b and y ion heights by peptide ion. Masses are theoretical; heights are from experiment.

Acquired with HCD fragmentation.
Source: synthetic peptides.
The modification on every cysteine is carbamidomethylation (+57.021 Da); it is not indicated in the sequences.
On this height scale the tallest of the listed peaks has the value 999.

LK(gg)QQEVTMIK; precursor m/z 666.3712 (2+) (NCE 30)
147.11 : 250 y1
260.20 : 200 y2
356.23 : 230 b2
371.20 : 50 b5++
391.24 : 120 y3
471.26 : 60 b7++
484.29 : 180 b3
492.29 : 280 y4
536.78 : 20 b8++
591.35 : 130 y5
609.83 : 529 y9++
612.35 : 30 b4
720.40 : 180 y6
741.39 : 40 b5
840.46 : 60 b6
848.45 : 360 y7
941.51 : 120 b7
976.51 : 999 y8
1072.55 : 140 b8
1185.63 : 50 b9
1218.65 : 50 y9

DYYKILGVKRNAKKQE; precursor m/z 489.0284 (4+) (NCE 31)
148.06 : 100 y1
276.12 : 60 y2
279.10 : 50 b2
367.56 : 20 y9+++
386.56 : 90 y10+++
404.21 : 70 y3
424.26 : 200 y11+++
442.16 : 70 b3
461.95 : 20 y12+++
501.30 : 80 y8++
532.31 : 20 y4
550.83 : 80 y9++
560.00 : 10 b14+++
570.26 : 290 b4
579.34 : 999 y10++
602.68 : 30 b15+++
603.35 : 40 y5
635.88 : 609 y11++
683.34 : 240 b5
692.43 : 120 y12++
775.45 : 20 b13++

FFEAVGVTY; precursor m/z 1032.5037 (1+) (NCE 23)
283.13 : 90 y2
295.14 : 90 b2
382.20 : 10 y3
424.19 : 170 b3
439.22 : 40 y4
495.22 : 569 b4
538.29 : 260 y5
594.29 : 619 b5
609.32 : 120 y6
651.31 : 819 b6
738.37 : 50 y7
750.38 : 999 b7
851.43 : 280 b8

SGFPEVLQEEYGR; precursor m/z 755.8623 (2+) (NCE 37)
145.06 : 30 b2
175.12 : 100 y1
232.14 : 90 y2
292.13 : 50 b3
389.18 : 10 b4
395.20 : 250 y3
518.22 : 20 b5
524.25 : 230 y4
610.30 : 90 y10++
617.29 : 10 b6
653.29 : 320 y5
781.35 : 539 y6
894.43 : 999 y7
993.50 : 709 y8
1122.54 : 430 y9
1219.60 : 709 y10

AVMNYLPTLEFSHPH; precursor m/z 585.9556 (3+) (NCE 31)
156.08 : 839 y1
171.11 : 929 b2
253.13 : 460 y2
302.15 : 50 b3
312.65 : 40 y5++
390.19 : 80 y3
416.20 : 50 b4
433.71 : 40 y7++
477.22 : 270 y4
484.24 : 30 y8++
532.76 : 799 y9++
579.26 : 110 b5
589.30 : 220 y10++
624.29 : 340 y5
670.84 : 30 y11++
692.34 : 80 b6
727.86 : 30 y12++
753.33 : 310 y6
789.40 : 20 b7
866.42 : 150 y7
967.46 : 330 y8
1064.52 : 999 y9
1177.60 : 70 y10
1340.66 : 20 y11

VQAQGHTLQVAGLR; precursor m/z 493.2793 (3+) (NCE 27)
175.12 : 30 y1
228.13 : 310 b2
299.17 : 40 b3
345.22 : 70 y3
361.68 : 20 b7++
416.26 : 140 y4
482.25 : 40 b9++
497.79 : 60 y9++
515.33 : 110 y5
526.30 : 110 y10++
590.33 : 80 y11++
625.85 : 999 y12++
643.39 : 110 y6
689.88 : 120 y13++
756.47 : 50 y7
835.44 : 20 b8
857.52 : 60 y8
963.50 : 10 b9
1051.60 : 30 y10

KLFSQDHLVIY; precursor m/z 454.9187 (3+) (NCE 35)
182.08 : 999 y1
242.19 : 40 b2
295.17 : 40 y2
389.25 : 10 b3
428.72 : 959 b7++
485.26 : 509 b8++
534.80 : 170 b9++
719.37 : 60 b6
856.43 : 210 b7
969.52 : 40 b8
1068.58 : 20 b9

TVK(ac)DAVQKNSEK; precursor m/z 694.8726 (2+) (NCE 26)
147.11 : 60 y1
201.12 : 100 b2
276.16 : 30 y2
363.19 : 40 y3
371.23 : 130 b3
477.23 : 80 y4
486.26 : 70 b4
557.29 : 60 b5
594.81 : 999 y10++
605.33 : 90 y5
644.35 : 90 y11++
656.36 : 60 b6
733.38 : 150 y6
832.45 : 130 y7
903.49 : 170 y8
1018.52 : 330 y9
1026.56 : 30 b9
1113.59 : 10 b10
1188.62 : 310 y10
1242.63 : 70 b11

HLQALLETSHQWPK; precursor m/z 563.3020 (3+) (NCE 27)
147.11 : 190 y1
244.17 : 739 y2
251.15 : 999 b2
282.17 : 140 b5++
338.71 : 160 b6++
348.18 : 320 y5++
379.21 : 120 b3
391.70 : 200 y6++
403.23 : 60 b7++
430.24 : 170 y3
442.22 : 420 y7++
450.25 : 490 b4
453.76 : 60 b8++
506.75 : 210 y8++
558.30 : 280 y4
565.80 : 200 b10++
619.83 : 50 y10++
629.83 : 739 b11++
655.35 : 260 y11++
676.41 : 549 b6
695.36 : 390 y5
719.38 : 739 y12++
722.87 : 519 b12++
775.92 : 559 y13++
782.39 : 430 y6
805.46 : 320 b7
883.44 : 569 y7
906.50 : 50 b8
1012.48 : 400 y8
1125.57 : 220 y9

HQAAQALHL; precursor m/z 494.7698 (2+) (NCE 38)
132.10 : 70 y1
266.12 : 400 b2
268.63 : 80 b5++
269.16 : 999 y2
337.16 : 120 b3
382.24 : 110 y3
408.20 : 140 b4
453.28 : 40 y4
536.26 : 250 b5
581.34 : 20 y5
607.29 : 519 b6
652.38 : 50 y6
720.38 : 260 b7
723.41 : 130 y7
851.47 : 40 y8

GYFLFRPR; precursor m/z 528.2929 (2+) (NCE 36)
175.12 : 580 y1
221.09 : 951 b2
272.17 : 774 y2
288.17 : 97 y4++
344.72 : 322 y5++
368.16 : 902 b3
418.25 : 999 y6++
428.27 : 129 y3
481.24 : 97 b4
499.78 : 338 y7++
575.34 : 532 y4
688.43 : 500 y5
784.41 : 161 b6
835.49 : 370 y6
881.47 : 97 b7